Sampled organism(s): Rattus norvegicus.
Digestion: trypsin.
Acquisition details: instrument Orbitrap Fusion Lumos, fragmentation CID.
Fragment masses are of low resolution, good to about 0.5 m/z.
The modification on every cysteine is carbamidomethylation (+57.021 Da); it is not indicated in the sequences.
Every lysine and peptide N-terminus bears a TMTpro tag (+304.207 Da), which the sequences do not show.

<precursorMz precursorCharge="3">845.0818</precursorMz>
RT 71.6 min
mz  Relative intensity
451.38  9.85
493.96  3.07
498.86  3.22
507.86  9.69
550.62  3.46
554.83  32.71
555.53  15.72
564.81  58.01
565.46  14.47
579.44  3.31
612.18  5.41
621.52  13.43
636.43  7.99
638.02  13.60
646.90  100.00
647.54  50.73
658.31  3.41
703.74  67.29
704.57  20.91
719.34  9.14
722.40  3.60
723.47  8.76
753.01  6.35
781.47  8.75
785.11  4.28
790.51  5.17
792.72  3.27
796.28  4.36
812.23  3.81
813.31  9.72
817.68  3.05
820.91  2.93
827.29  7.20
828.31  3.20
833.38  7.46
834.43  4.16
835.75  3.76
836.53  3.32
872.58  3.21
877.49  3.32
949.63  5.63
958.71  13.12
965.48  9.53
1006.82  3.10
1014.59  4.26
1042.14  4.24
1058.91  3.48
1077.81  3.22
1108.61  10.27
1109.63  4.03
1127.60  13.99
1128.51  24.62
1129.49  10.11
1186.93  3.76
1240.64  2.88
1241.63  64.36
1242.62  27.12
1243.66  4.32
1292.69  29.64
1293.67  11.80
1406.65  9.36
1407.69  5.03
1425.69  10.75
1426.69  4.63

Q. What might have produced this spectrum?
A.
1. CQEENYLPSPCQSGQK (0.99)

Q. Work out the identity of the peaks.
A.
451.38	y1 +K
579.44	y2 +Q
636.43	y3 +G
723.47	y4 +S
1108.61	y7 +PCQ
554.83	y7²⁺
1292.69	y9 +PS
646.90	y9²⁺
703.74	y10²⁺ +L
785.11	y11²⁺ +Y
722.40	b3 +CQE
965.48	b5 +EN
1128.51	b6 +Y
564.81	b6²⁺
1241.63	b7 +L
621.52	b7²⁺
1425.69	b9 +PS
949.63	b13²⁺
1042.14	b15²⁺ +GQ
638.02	y9-H2O²⁺
753.01	b10-H2O²⁺
1109.63	y7 13C
1129.49	b6 13C
1242.62	b7 13C
1293.67	y9 13C
1426.69	b9 13C

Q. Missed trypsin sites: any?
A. None were missed.

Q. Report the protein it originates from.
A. Oxytocin-neurophysin 1 (Oxt, P01179), residues 75 to 90 (not unique: other genes encoding it, 1).

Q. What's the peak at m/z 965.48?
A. Ion b5 is the peak at m/z 965.48: the first 5 residues (CQEEN), charge 1+.

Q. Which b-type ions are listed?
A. b3, b5, b6, b7, b9, b13 and b15.